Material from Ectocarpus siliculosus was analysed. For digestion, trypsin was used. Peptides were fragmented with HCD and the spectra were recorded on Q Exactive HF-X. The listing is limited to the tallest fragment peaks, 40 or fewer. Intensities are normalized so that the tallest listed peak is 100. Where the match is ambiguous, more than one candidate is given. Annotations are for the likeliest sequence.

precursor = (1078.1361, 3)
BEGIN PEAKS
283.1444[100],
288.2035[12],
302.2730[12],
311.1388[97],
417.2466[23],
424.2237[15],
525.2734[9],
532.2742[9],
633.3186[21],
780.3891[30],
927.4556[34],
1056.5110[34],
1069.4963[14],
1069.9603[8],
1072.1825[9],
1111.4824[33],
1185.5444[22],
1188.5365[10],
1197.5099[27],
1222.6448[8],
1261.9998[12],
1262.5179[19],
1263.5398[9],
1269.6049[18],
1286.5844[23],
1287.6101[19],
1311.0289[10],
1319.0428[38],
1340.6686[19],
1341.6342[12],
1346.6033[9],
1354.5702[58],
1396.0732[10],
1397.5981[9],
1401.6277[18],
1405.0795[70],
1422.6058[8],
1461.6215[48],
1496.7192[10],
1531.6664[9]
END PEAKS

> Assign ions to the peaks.
y2 288.20, y3 417.25, y4 532.27, y5 633.32, y6 780.39, y7 927.46, y8 1056.51, y9 1185.54, y10 1286.58, y11 1401.63, y18^2+ 1111.48, y20^2+ 1197.51, y22^2+ 1319.04, y23^2+ 1354.57, y24^2+ 1405.08, y25^2+ 1461.62, b2 311.14, b3 424.22, b4 525.27, y24-H2O^2+ 1396.07, a2 283.14

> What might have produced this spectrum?
YFLTANEGDGREYGEEDTEEFFTDEIR, probability 0.99

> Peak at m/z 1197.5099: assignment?
Peak m/z 1197.5099 -> y20^2+: the last 20 residues (GDGREYGEEDTEEFFTDEIR), charge 2+.